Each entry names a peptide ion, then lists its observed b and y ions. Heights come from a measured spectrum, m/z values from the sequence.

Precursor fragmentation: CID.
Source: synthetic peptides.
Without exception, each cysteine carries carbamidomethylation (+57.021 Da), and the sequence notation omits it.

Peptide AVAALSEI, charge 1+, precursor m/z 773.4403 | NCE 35
242.150;30 "b3"
313.187;100 "b4"
348.177;30 "y3"
426.271;400 "b5"
461.261;90 "y4"
513.303;320 "b6"
532.298;120 "y5"
603.335;150 "y6"
642.346;999 "b7"

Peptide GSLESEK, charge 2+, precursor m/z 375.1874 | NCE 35
145.061;230 "b2"
147.113;50 "y1"
258.145;70 "b3"
276.155;30 "y2"
303.161;589 "y5++"
346.677;130 "y6++"
363.187;270 "y3"
387.187;80 "b4"
474.219;70 "b5"
492.230;669 "y4"
603.262;50 "b6"
605.314;999 "y5"

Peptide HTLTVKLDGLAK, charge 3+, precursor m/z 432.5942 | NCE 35
147.113;160 "y1"
218.150;120 "y2"
239.114;200 "b2"
308.687;160 "y6++"
372.734;400 "y7++"
388.255;759 "y4"
397.250;120 "b7++"
422.269;80 "y8++"
453.246;120 "b4"
454.764;160 "b8++"
472.792;80 "y9++"
503.282;559 "y5"
529.334;320 "y10++"
539.816;120 "b10++"
552.314;519 "b5"
575.335;320 "b11++"
579.858;799 "y11++"
616.366;999 "y6"
680.409;120 "b6"
744.461;160 "y7"

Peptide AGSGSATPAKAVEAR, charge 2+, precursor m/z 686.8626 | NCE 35
246.156;190 "y2"
360.151;10 "b5"
375.199;30 "y3"
421.248;30 "y8++"
431.188;10 "b6"
450.233;20 "b11++"
471.772;30 "y9++"
474.267;50 "y4"
507.291;20 "y10++"
532.236;40 "b7"
545.304;130 "y5"
550.807;50 "y11++"
579.317;90 "y12++"
622.833;140 "y13++"
651.344;60 "y14++"
673.399;50 "y6"
744.436;30 "y7"
828.421;10 "b10"
841.489;999 "y8"
899.458;30 "b11"
942.537;270 "y9"
998.527;30 "b12"
1013.574;100 "y10"
1100.606;30 "y11"
1127.569;240 "b13"
1198.606;20 "b14"

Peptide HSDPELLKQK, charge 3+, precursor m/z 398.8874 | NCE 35
147.113;10 "y1"
225.098;20 "b2"
258.679;30 "y4++"
275.171;20 "y2"
315.221;140 "y5++"
340.125;390 "b3"
379.742;10 "y6++"
403.266;20 "y3"
428.269;999 "y7++"
437.178;40 "b4"
485.782;20 "y8++"
516.350;110 "y4"
524.775;20 "b9++"
529.298;80 "y9++"
566.221;130 "b5"
629.434;50 "y5"
679.305;40 "b6"
792.389;10 "b7"

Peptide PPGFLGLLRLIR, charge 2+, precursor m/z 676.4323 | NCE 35
252.134;20 "b3"
288.203;40 "y2"
399.203;80 "b4"
401.287;80 "y3"
420.793;10 "y7++"
476.292;70 "b9++"
477.335;20 "y8++"
512.287;80 "b5"
532.834;70 "b10++"
550.869;50 "y9++"
557.388;50 "y4"
569.308;40 "b6"
579.380;340 "y10++"
589.376;100 "b11++"
627.906;999 "y11++"
670.472;40 "y5"
682.392;30 "b7"
783.556;30 "y6"
795.476;40 "b8"
840.578;100 "y7"
951.577;70 "b9"
953.662;50 "y8"
1064.661;40 "b10"
1100.730;30 "y9"
1157.752;50 "y10"
1177.746;370 "b11"
1254.804;20 "y11"

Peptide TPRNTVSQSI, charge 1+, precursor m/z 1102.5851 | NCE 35
434.225;20 "y4"
570.299;10 "b5"
634.341;70 "y6"
669.368;30 "b6"
748.384;30 "y7"
884.458;90 "b8"
904.485;999 "y8"
971.490;160 "b9"
1001.537;140 "y9"

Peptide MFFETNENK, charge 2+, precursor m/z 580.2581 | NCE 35
252.624;20 "y4++"
261.156;40 "y2"
279.116;280 "b2"
390.198;20 "y3"
426.185;110 "b3"
441.204;70 "y7++"
504.241;80 "y4"
514.738;60 "y8++"
555.227;90 "b4"
605.289;170 "y5"
656.275;40 "b5"
734.332;250 "y6"
770.318;10 "b6"
881.400;999 "y7"
899.360;50 "b7"
1013.403;30 "b8"
1028.468;120 "y8"